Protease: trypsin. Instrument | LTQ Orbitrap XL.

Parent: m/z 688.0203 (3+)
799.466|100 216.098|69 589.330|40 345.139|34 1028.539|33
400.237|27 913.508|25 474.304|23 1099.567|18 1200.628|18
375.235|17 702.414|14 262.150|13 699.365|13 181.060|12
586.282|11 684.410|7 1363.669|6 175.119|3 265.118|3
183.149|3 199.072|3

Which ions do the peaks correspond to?
y1 at 175.119, y2 at 262.150, y3 at 375.235, y4 at 474.304, y5 at 589.330, y6 at 702.414, y7 at 799.466, y7^2+ at 400.237, y8 at 913.508, y9 at 1028.539, y10 at 1099.567, y11 at 1200.628, y12 at 1363.669, b2 at 216.098, b3 at 345.139, b6 at 586.282, b7 at 699.365, y6-18 at 684.410, b2-17 at 199.072, int. YT at 265.118

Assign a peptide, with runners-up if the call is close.
SQEVAALYTADNPLDVLSR
Probability correct: 0.99
Other possibilities: n/a

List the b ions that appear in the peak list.
b2, b3, b6 and b7.